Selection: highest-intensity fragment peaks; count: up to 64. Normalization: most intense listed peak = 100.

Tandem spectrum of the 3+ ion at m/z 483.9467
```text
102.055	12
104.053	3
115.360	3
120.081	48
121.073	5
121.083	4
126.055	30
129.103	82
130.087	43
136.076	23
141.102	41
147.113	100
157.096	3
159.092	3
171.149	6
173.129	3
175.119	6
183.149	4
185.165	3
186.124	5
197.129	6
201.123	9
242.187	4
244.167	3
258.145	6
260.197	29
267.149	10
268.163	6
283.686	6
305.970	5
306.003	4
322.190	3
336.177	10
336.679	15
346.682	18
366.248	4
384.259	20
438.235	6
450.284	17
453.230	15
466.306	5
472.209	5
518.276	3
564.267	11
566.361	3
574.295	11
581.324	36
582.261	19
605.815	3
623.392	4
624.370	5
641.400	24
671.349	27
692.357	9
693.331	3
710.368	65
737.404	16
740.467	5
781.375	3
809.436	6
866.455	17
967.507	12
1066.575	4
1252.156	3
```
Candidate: [+57.0215]-KVVVTGVEMFRK
Match confidence: likely, 80%
Other contenders: K[+57.0215]VVVTGVEMFRK (unlikely, 10%)
These differ only in where the modification sits.
Protein match: Elongation factor Tu (tuf1, Q18CE4)
Position in protein: 256-267
Precursor neutral mass: 1448.818 Da
Labelled peaks under the best match:
| m/z | ion |
|---|---|
| 147.11 | y1 |
| 450.28 | y3 |
| 581.32 | y4 |
| 710.37 | y5 |
| 809.44 | y6 |
| 866.46 | y7 |
| 967.51 | y8 |
| 1066.58 | y9 |
| 186.12 | b1 |
| 384.26 | b3 |
| 641.40 | b6 |
| 740.47 | b7 |
| 129.10 | y1-H2O |
| 130.09 | y1-NH3 |
| 692.36 | y5-H2O |
| 346.68 | y5-H2O++ |
| 268.16 | b2-NH3 |
| 366.25 | b3-H2O |
| 466.31 | b4-NH3 |
| 566.36 | b5-H2O |
| 283.69 | b5-H2O++ |
| 623.39 | b6-H2O |
| 624.37 | b6-NH3 |
| 157.10 | int GV |
| 173.13 | int VT-CO |
| 201.12 | int VT |
| 258.15 | int VTG |
| 102.06 | imm E |
| 104.05 | imm M |
| 120.08 | imm F |
| 121.08 | imm F iso1 |

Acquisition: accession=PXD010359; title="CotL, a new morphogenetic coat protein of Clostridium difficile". Sample species: Clostridioides difficile 630. The sample: strain: 630; material: spores; extract: total spore proteins, urea 8 M. Enzyme used for proteolysis: trypsin. Mass spectrometer Q Exactive HF, fragmentation HCD.